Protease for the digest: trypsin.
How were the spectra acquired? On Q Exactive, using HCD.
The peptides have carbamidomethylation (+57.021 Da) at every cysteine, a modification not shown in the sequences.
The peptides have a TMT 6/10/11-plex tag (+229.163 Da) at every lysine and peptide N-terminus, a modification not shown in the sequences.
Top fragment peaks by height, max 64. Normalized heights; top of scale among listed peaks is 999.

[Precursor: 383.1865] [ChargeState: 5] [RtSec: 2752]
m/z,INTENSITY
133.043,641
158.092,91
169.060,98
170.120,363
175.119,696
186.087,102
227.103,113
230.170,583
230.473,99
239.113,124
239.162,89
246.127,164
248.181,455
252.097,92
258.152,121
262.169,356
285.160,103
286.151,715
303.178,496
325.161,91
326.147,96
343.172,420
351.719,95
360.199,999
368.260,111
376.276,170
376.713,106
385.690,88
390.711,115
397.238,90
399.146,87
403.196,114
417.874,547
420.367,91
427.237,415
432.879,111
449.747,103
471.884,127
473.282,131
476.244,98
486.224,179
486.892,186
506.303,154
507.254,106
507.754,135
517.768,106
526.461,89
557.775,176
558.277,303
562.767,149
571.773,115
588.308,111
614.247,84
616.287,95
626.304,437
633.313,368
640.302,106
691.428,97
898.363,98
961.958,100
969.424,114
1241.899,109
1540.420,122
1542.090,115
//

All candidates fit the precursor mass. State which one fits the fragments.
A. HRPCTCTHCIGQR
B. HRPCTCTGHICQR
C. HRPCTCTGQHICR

Which one? A, HRPCTCTHCIGQR.

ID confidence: very strong, 99%
Explained peaks: 175.119 [y1], 303.178 [y2], 360.199 [y3], 473.282 [y4], 633.313 [y5], 385.690 [y6(2+)], 262.169 [b2(2+)], 390.711 [b4(2+)], 571.773 [b7(2+)], 640.302 [b8(2+)], 158.092 [y1-NH3], 286.151 [y2-NH3], 343.172 [y3-NH3], 616.287 [y5-NH3], 506.303 [b2-NH3], 562.767 [b7-H2O(2+)], 399.146 [internal CTH], 133.043 [immonium C(cam)], 230.170 [intact tag]